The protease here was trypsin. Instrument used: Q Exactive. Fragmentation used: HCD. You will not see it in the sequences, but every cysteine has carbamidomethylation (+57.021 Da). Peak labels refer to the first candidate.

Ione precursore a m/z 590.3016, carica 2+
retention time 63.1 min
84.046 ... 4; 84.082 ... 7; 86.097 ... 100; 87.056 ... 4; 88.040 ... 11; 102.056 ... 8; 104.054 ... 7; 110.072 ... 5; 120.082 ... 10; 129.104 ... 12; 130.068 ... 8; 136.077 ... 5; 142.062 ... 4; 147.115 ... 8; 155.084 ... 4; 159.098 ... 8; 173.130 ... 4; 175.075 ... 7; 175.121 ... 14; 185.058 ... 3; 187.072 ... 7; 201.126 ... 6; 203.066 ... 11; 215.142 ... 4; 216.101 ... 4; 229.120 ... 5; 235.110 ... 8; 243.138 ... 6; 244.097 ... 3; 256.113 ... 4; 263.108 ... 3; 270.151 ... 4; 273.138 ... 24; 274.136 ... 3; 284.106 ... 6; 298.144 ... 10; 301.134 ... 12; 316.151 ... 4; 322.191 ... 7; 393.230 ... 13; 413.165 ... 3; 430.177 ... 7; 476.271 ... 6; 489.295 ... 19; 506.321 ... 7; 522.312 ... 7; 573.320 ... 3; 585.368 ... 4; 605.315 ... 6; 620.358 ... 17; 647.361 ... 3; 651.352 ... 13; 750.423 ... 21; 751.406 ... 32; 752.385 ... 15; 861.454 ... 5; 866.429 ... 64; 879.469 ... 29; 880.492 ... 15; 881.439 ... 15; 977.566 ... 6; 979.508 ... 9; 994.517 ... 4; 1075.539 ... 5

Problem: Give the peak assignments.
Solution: 175.121 is y1 +R, 322.191 is y2 +F, 522.312 is y4 +VT, 651.352 is y5 +E, 750.423 is y6 +V, 879.469 is y7 +E, 301.134 is b2 +NW, 430.177 is b3 +E, 861.454 is y7-H2O, 284.106 is b2-NH3, 87.056 is a1, 273.138 is a2, 84.046 is Imm-E-H2O, 102.056 is Imm-E, 120.082 is Imm-F

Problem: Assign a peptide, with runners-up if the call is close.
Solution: NWEVEVTFR [confident, 99%]